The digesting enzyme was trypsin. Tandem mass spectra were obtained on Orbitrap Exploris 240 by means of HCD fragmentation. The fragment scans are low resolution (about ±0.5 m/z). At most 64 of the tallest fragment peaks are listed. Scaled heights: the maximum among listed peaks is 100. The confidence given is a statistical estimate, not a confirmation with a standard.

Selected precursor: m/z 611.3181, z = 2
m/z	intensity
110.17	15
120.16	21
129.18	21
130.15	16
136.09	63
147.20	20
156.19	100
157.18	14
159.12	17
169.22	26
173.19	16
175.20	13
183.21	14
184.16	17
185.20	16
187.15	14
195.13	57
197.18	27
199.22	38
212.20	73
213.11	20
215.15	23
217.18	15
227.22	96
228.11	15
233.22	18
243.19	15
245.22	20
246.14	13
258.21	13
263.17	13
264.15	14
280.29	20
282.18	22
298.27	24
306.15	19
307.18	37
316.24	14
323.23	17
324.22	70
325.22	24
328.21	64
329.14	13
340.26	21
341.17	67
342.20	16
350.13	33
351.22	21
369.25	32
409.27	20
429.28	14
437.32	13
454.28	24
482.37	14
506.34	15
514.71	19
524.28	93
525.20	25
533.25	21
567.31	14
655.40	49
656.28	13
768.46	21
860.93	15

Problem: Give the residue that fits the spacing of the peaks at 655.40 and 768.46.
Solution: The two peaks differ by 113.06; this matches leucine or isoleucine (L/I), residue mass 113.08.

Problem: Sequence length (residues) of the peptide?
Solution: Length: 11 residues.

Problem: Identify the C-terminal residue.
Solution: That is histidine (H).

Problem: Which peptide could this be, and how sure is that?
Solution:
1. NPEIIMPVTAH (confidence 99%)

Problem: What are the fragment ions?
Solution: 110.17 is H immonium, 156.19 is y(1), 184.16 is a(2), 195.13 is b(2)-NH3, 212.20 is b(2), 227.22 is y(2), 323.23 is b(3)-H2O, 324.22 is b(3)-NH3, 328.21 is y(3), 341.17 is b(3), 409.27 is y(4)-H2O, 437.32 is b(4)-NH3, 454.28 is b(4), 524.28 is y(5), 525.20 is y(5)+i, 567.31 is b(5), 655.40 is y(6), 656.28 is y(6)+i, 768.46 is y(7)

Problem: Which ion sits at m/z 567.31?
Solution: m/z 567.31 corresponds to b(5), i.e. the first 5 residues (NPEII), charge 1+.